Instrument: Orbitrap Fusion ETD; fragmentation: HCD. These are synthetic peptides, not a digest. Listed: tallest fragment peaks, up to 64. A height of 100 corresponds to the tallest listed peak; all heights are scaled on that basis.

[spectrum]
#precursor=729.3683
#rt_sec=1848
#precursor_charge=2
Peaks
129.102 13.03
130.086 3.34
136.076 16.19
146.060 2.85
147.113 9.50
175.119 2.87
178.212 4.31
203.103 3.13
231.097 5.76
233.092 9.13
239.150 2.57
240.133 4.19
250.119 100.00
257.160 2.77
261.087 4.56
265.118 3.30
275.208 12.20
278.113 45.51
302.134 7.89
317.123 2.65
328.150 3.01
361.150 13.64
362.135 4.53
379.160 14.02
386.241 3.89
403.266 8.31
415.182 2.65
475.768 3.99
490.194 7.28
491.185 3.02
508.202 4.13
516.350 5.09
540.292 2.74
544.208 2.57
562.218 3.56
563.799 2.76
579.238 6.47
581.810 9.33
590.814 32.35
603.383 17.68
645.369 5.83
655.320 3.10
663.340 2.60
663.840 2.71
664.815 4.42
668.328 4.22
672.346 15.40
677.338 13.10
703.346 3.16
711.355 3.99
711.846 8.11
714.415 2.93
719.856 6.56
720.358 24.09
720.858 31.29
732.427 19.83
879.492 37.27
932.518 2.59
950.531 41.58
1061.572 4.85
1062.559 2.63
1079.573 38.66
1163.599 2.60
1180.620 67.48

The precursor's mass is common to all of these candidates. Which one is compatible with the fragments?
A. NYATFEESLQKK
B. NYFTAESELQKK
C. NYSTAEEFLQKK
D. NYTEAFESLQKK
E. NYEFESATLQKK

D
Matching b and y ions: 10 for A, 11 for B, 8 for C, 18 for D and 8 for E.

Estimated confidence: almost certain, 99%
Ion assignments: y1-H2O (129.102), y1-NH3 (130.086), Imm-Y (136.076), y1 (147.113), int. TE-CO (203.103), int. TE (231.097), a2 (250.119), int. QK (257.160), b2-NH3 (261.087), int. YT (265.118), y2 (275.208), b2 (278.113), int. TEA (302.134), b3-H2O (361.150), b3-NH3 (362.135), b3 (379.160), y3-NH3 (386.241), y3 (403.266), y8++ (475.768), b4-H2O (490.194), b4 (508.202), y4 (516.350), y9++ (540.292), b5-NH3 (562.218), b5 (579.238), y10-H2O++ (581.810), y10++ (590.814), y5 (603.383), y11-H2O++ (663.340), y11-H2O++ isotope (663.840), y11++ (672.346), y6-H2O (714.415), prec-H2O++ (720.358), prec-NH3++ (720.858), y6 (732.427), y7 (879.492), y8-H2O (932.518), y8 (950.531), y9-H2O (1061.572), y9-H2O isotope (1062.559), y9 (1079.573), y10-NH3 (1163.599), y10 (1180.620)